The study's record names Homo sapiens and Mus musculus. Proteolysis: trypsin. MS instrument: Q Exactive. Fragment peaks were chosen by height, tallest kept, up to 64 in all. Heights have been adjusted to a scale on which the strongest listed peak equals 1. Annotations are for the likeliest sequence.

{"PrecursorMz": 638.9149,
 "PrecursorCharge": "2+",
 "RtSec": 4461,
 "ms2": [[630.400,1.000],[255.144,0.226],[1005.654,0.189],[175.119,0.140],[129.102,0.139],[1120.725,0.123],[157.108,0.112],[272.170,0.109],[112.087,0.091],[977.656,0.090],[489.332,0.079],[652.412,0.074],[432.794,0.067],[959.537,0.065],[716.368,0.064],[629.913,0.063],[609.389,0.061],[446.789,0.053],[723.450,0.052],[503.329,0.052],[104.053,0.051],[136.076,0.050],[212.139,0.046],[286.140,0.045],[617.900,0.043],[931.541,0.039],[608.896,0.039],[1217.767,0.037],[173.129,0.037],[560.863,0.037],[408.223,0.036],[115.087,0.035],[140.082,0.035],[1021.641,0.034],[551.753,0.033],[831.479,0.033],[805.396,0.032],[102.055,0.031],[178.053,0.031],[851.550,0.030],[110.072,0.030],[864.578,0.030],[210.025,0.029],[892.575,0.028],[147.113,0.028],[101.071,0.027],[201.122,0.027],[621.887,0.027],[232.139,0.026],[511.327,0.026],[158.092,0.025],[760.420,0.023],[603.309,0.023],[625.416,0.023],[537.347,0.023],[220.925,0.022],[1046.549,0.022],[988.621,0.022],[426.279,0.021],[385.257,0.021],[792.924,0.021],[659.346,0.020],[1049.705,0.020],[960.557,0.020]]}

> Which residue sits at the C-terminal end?
Arginine, written R.

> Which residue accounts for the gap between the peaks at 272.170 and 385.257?
They sit 113.087 apart, and that matches leucine or isoleucine (L/I) (residue mass 113.084).

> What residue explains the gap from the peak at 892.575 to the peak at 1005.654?
A residue mass of 113.084, that of leucine or isoleucine (L/I), matches the observed gap of 113.079.

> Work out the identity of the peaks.
y1 +R at 175.119 | y2 +P at 272.170 | y3 +I at 385.257 | y6 +PGI at 652.412 | y7 +A at 723.450 | y8 +K at 851.550 | y10 +GL at 1021.641 | y10 2+ at 511.327 | y11 +V at 1120.725 | y11 2+ at 560.863 | b4 at 426.279 | b6 +KA at 625.416 | b9 +PGI at 892.575 | b9 2+ at 446.789 | b10 +I at 1005.654 | b10 2+ at 503.329 | y1-H2O at 157.108 | y1-NH3 at 158.092 | y2-NH3 at 255.144 | b5-NH3 at 537.347 | b10-NH3 at 988.621 | a9 at 864.578 | a10 at 977.656 | precursor-H2O 2+ at 629.913 | precursor-NH3 2+ at 630.400 | imm R-NH3 at 112.087

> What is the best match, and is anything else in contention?
RVGLKAPGIIPR
Assignment confidence: 99%

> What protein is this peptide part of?
ATP synthase F(1) complex subunit alpha, mitochondrial (ATP5F1A, P25705, Homo sapiens), residues 171 to 182 (shared; other genes: 1).

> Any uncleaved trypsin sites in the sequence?
Total missed: 2 (after R1 and K5).